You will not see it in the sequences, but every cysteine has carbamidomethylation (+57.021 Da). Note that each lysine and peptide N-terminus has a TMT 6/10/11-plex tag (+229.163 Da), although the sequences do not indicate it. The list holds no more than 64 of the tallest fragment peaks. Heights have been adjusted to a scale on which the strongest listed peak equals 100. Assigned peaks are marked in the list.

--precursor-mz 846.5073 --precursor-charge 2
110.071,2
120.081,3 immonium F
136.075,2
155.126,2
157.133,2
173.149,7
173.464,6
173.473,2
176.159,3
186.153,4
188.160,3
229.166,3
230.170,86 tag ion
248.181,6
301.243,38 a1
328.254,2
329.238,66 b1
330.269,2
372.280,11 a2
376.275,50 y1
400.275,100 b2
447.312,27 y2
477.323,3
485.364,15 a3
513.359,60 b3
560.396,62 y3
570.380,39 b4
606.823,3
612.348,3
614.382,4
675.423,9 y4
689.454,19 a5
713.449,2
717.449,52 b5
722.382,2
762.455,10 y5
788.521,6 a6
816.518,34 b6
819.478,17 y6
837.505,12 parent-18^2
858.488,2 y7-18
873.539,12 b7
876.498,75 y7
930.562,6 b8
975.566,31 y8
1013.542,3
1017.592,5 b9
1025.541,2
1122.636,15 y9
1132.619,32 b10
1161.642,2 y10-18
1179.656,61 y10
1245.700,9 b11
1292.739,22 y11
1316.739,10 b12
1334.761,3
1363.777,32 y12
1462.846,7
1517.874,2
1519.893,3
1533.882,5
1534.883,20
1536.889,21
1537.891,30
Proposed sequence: VAIGFVGGSDLAK [99%]
PTMs: only the fixed ones; Calculated mass: 1691.0024 Da; Mass error: -1.4 ppm; Share of listed intensity explained: 87%; Bond coverage: 12 of 12; Taxon: Chaetomium thermophilum; Observed mass: 1691.000 Da; Residues whose order the peaks leave open: none

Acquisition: The sample originates from Thermochaetoides thermophila. Sample conditions: strain: CGMCC 3.17990; material: mycelium; medium: CCM medium; time: 3 days growth; temperature: 30, 50 and 55 °C mixed in one TMT set; fraction: 16. Digestion was done with trypsin. The mass spectrometer used was Q Exactive Plus, with HCD as the fragmentation method.